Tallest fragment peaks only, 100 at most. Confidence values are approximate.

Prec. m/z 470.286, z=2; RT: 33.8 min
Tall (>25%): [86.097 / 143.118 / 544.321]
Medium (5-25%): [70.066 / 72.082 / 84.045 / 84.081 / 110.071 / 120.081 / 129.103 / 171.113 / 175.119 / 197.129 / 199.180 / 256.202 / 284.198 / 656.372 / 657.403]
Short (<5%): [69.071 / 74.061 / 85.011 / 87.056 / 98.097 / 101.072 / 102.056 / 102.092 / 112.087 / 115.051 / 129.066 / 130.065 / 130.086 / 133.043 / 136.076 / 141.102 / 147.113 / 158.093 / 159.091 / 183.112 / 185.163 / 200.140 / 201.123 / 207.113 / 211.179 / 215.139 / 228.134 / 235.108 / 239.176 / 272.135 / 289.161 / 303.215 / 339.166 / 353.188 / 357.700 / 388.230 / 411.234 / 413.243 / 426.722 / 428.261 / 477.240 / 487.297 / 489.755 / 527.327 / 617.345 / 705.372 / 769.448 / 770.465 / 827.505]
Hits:
1. [Carbamidomethyl]-ILEVPVGR (0.90)
Chemical formula: C42H74N12O12 | Calculated monoisotopic mass: 938.5549 Da | Explained intensity: 56% | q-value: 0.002 | Observed mass: 938.557 Da
Ions assigned: 175.119 is y(1) | 428.261 is y(4) | 527.327 is y(5) | 656.372 is y(6) | 769.448 is y(7) | 171.113 is b(1) | 284.198 is b(2) | 413.243 is b(3) | 158.093 is y(1)-17 | 411.234 is y(4)-17 | 143.118 is a(1) | 256.202 is a(2) | 197.129 is int VP | 70.066 is Imm-P | 72.082 is Imm-V | 84.045 is Imm-E-18 | 86.097 is Imm-L/I | 102.056 is Imm-E | 112.087 is Imm-R-17

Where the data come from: The digesting enzyme was trypsin. Acquired on Q Exactive HF with HCD.